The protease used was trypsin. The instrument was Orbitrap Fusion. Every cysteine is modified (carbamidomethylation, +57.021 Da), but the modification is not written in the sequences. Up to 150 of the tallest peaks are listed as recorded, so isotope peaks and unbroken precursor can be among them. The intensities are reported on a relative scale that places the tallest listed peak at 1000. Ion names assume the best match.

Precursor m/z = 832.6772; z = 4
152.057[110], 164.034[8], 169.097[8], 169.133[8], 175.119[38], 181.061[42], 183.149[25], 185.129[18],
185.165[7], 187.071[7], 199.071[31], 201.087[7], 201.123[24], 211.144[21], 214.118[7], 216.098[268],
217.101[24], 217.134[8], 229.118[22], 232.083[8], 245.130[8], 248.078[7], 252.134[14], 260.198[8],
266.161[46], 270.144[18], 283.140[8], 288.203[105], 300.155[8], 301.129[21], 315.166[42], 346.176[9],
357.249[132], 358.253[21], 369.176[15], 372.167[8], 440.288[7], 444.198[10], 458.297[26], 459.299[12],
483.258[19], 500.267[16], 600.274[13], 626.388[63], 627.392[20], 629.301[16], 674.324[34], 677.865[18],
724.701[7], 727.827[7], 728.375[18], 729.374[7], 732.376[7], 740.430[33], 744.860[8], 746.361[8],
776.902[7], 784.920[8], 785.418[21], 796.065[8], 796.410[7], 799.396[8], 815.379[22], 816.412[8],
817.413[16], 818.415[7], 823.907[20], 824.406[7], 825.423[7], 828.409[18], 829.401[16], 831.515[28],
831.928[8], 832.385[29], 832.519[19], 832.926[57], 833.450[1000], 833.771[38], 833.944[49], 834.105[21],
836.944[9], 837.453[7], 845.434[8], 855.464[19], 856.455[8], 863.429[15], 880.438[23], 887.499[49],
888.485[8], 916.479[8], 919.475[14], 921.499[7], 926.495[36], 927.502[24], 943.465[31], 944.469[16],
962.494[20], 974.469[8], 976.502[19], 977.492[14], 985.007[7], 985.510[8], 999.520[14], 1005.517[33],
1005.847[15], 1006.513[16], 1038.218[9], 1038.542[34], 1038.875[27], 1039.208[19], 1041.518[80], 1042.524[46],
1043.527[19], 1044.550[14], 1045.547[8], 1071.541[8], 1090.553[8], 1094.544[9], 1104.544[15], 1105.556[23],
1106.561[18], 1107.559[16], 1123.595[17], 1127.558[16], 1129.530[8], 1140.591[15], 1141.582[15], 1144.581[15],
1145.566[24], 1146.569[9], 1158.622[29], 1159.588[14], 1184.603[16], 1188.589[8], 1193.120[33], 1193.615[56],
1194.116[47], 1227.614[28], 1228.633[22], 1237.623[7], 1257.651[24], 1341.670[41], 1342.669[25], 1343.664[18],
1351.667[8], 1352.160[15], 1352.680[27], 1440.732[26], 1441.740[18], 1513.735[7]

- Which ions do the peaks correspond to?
  260.198 is y2; 357.249 is y3; 458.297 is y4; 626.388 is y6; 740.430 is y7; 855.464 is y8; 926.495 is y9; 1041.518 is y10; 1140.591 is y11; 1227.614 is y12; 1341.670 is y13; 1440.732 is y14; 784.920 is y15(2+); 985.007 is y19(2+); 1144.581 is y22(2+); 1193.120 is y23(2+); 1038.218 is y29(3+); 216.098 is b2; 315.166 is b3; 815.379 is b7; 943.465 is b8; 744.860 is b13(2+); 823.907 is b15(2+); 880.438 is b16(2+); 1094.544 is b20(2+); 863.429 is b24(3+); 1351.667 is b25(2+); 440.288 is y4-H2O; 976.502 is y19-NH3(2+); 1184.603 is y23-NH3(2+); 199.071 is b2-NH3; 828.409 is precursor-NH3(4+); 169.097 is internal PA; 183.149 is internal PI-CO; 187.071 is internal DA; 201.087 is internal EA; 201.123 is internal VE-CO; 211.144 is internal PI; 214.118 is internal VN; 217.134 is internal PF-CO; 229.118 is internal VE; 245.130 is internal PF; 252.134 is internal PAT-H2O; 266.161 is internal HK; 270.144 is internal PAT; 283.140 is internal NPA; 300.155 is internal VEA; 301.129 is internal YH; 346.176 is internal PFT; 372.167 is internal AYH; 217.101 is b2+i; 358.253 is y3+i; 459.299 is y4+i; 627.392 is y6+i; 824.406 is b15(2+)+i; 927.502 is y9+i; 944.469 is b8+i; 985.510 is y19(2+)+i; 1042.524 is y10+i; 1043.527 is y10+2i; 1193.615 is y23(2+)+i; 1194.116 is y23(2+)+2i; 1342.669 is y13+i; 1343.664 is y13+2i; 1352.160 is b25(2+)+i; 1441.740 is y14+i

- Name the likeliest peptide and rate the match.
  SQVEAYHKPFTAETGIKVNSVDADNPATPIK [0.99]

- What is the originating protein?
  Polyamine ABC trasnporter, periplasmic polyamine-binding protein (SPO3473, Q5LMT9, Ruegeria pomeroyi), residues 36 to 66.